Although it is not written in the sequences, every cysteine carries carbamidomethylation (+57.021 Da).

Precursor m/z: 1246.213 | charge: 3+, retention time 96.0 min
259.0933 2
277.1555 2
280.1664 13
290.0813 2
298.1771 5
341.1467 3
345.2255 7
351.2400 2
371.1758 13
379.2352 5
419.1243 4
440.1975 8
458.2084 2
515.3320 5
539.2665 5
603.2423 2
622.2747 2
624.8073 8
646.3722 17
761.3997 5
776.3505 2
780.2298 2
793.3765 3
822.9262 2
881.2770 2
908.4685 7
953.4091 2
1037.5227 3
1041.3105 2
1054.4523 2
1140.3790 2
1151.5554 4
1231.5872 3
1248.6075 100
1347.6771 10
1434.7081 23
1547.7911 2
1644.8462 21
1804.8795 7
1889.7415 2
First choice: YLSEEK(carb)CTGCGSCEEVCPISVPNEFDMGIGLR (0.90)
Modified residues: carbamylation on K6 | Elemental formula: C154H242N42O56S5 | Bonds covered: 17 of 31 | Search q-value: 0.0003 | Precursor neutral mass: 3735.617 Da
Assignments: 259.0933 = EE internal; 277.1555 = b2; 280.1664 = PIS-H2O internal; 290.0813 = CE internal; 298.1771 = PIS internal; 341.1467 = PNE internal; 345.2255 = y3; 371.1758 = CPI internal; 419.1243 = CEE internal; 458.2084 = CPIS internal; 515.3320 = y5; 603.2423 = PNEFD internal; 622.2747 = b5; 624.8073 = y11 2+; 646.3722 = y6; 761.3997 = y7; 776.3505 = b6-NH3; 793.3765 = b6; 822.9262 = y15 2+; 908.4685 = y8; 953.4091 = b7; 1054.4523 = b8; 1151.5554 = y10; 1231.5872 = y11-NH3; 1248.6075 = y11; 1347.6771 = y12; 1434.7081 = y13; 1547.7911 = y14; 1644.8462 = y15; 1804.8795 = y16

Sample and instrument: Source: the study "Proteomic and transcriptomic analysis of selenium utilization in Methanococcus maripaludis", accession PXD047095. Sample organism: Methanococcus maripaludis. Sample conditions: strain: JJ (DSM 2067); genome: CP026606; material: cells; medium: McSe medium. Digestion protease: trypsin. Instrument: Q Exactive (fragmentation by HCD).